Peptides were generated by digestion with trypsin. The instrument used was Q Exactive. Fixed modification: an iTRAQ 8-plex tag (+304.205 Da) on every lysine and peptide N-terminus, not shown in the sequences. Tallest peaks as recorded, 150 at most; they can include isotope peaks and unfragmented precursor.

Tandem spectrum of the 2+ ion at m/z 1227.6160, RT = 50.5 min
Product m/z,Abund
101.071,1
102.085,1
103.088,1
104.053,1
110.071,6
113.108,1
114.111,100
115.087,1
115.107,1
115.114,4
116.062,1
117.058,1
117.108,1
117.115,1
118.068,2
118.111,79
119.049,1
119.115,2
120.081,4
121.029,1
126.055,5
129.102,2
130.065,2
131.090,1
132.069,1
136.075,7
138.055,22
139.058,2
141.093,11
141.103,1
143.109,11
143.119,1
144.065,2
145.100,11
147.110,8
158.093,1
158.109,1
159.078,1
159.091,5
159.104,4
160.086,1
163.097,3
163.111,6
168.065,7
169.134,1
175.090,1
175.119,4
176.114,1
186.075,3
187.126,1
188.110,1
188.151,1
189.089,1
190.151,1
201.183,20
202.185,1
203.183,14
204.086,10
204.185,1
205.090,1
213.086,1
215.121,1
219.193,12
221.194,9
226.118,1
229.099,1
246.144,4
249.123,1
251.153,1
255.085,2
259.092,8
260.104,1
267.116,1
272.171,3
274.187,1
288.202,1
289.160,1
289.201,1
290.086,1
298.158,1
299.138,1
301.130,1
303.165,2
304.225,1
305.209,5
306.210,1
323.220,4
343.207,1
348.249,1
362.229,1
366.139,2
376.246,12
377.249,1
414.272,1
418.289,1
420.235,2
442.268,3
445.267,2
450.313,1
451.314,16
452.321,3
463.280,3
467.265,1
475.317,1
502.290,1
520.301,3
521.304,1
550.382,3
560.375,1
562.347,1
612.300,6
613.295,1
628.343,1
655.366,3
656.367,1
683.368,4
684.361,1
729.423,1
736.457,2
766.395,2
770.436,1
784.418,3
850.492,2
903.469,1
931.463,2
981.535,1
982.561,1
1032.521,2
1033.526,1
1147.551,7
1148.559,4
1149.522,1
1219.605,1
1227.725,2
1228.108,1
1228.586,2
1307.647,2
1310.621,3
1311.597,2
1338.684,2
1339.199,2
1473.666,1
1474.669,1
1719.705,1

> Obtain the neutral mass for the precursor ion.
It is 2453.217 Da, since (m/z − 1.00728) × 2 gives that value.

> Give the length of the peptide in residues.
The peptide is 15 residues long.

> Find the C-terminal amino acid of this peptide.
That is lysine (K).

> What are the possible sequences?
* ASGYTFTDYYMNWVK: secure, 99%

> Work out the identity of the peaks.
reporter ion	114.111
reporter ion	118.111
y1	451.314
b1	376.246
immonium Y	136.075
b8	1147.551
whole tag	305.209
immonium W	159.091
reporter ion	115.114
b8 iso1	1148.559
b4	683.368
a4	655.366
y2	550.382
b3	520.301
b5	784.418
y1 iso1	452.321
b9	1310.621
b2	463.280
y3	736.457
b5-H2O	766.395
b6	931.463
reporter ion	119.115
y7	1307.647
b7	1032.521
b2-H2O	445.267
y4	850.492
b10	1473.666
immonium M	104.053
b10 iso1	1474.669
y5	981.535
reporter ion	117.115
reporter ion	115.107
b1 iso1	377.249
b7 iso1	1033.526
b3-H2O	502.290
reporter ion	117.108
reporter ion	113.108
a1	348.249
a4 iso1	656.367
whole tag iso1	306.210
b3 iso1	521.304

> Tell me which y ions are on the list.
y1, y2, y3, y4, y5 and y7.

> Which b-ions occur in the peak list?
b1, b2, b3, b4, b5, b6, b7, b8, b9 and b10.

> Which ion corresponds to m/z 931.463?
At m/z 931.463 the ion is b6, which denotes the first 6 residues (ASGYTF), charge 1+.